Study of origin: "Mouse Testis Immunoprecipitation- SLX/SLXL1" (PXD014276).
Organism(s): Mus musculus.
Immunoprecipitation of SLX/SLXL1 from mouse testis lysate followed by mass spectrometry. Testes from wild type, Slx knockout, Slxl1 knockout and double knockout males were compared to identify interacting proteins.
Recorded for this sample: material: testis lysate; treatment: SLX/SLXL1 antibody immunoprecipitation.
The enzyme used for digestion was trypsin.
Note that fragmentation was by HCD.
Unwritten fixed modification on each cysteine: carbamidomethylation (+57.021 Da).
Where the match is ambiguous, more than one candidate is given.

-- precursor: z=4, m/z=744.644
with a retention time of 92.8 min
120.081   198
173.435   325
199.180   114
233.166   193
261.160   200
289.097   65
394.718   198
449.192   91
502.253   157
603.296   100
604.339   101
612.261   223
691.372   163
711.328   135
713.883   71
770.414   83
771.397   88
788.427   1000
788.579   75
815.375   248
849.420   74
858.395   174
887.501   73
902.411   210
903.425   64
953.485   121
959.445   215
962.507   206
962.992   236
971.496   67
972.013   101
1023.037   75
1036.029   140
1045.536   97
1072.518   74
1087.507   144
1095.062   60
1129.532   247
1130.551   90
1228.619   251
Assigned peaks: {"y5": 604.34, "y6": 691.37, "y7": 788.43, "y7++": 394.72, "y8": 887.50, "b12++": 713.88, "b13++": 770.41, "b17++": 971.50, "y7-NH3": 771.40, "b17-H2O++": 962.51, "b17-NH3++": 962.99, "b18-H2O++": 1036.03, "b22-NH3++": 1228.62, "a2": 199.18, "F immonium": 120.08}
Possible identities:
  LLGELHNLRDQHLNNSSFVPSTSLQR (0.90)
Mods: none
Calculated monoisotopic mass: 2974.5373 Da
Share of listed intensity explained: 46%
Bond coverage: 7 of 25
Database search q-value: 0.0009
Protein: Pericentriolar material 1 protein (Pcm1, Q9R0L6)
Position in protein: 413-438
Protein's organism: Mus musculus
Neutral mass: 2974.547 Da
Order not fixed by the main ion series: L1-H12, N14-S17, T22-R26
Probably mixed in: IFVGGLSPDTPEEK, 2+, precursor 744.88. Ions: b2 261.16, y4 502.25, y5 603.30, y7 815.38, y8 902.41, y10 1072.52, y11 1129.53